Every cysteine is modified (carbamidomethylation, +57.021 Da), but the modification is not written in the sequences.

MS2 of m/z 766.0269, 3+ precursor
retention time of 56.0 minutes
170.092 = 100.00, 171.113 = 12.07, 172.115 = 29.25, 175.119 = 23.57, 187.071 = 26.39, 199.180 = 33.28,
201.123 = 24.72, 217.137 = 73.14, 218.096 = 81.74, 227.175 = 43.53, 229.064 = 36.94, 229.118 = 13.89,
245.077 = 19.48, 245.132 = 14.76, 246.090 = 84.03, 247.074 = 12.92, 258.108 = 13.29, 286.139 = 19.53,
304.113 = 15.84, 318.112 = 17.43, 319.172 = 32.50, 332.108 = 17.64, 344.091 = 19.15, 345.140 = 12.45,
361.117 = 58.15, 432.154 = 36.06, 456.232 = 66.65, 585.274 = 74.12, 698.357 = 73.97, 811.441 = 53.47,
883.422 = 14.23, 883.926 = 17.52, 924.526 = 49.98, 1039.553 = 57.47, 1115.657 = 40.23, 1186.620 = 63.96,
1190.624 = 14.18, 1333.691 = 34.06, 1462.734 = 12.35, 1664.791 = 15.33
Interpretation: NMDAVTSDEFFDLLIEHGSR (high)
Calculated mass: 2295.0478 Da
Intensity explained: 80%
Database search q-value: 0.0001
Precursor neutral mass: 2295.059 Da
Residues the ladder does not order: N1-M2, S7-D8, G18-S19
Fragment matches: y1 175.119, y3 319.172, y4 456.232, y5 585.274, y6 698.357, y7 811.441, y8 924.526, y9 1039.553, y10 1186.620, y11 1333.691, y12 1462.734, y14 1664.791, y15++ 883.422, b2 246.090, b3 361.117, b4 432.154, b2-NH3 229.064, b3-NH3 344.091, a2 218.096, int(AV) 171.113, int(DA) 187.071, int(LL-CO) 199.180, int(VT) 201.123, int(LL) 227.175, int(DL) 229.118, int(DE) 245.077, int(MD) 247.074, int(DAV) 286.139, int(TSD) 304.113, int(MDA) 318.112, int(SDE) 332.108, y15++ iso1 883.926

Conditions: The biological material was derived from Roseburia intestinalis L1-82. Experimental condition: strain: L1-82; genome: PRJNA30005; medium: YCFA with 0.5% glucose; time: mid-exponential phase. Proteolysis was carried out with trypsin. Fragment spectra were generated by HCD and measured on Q Exactive.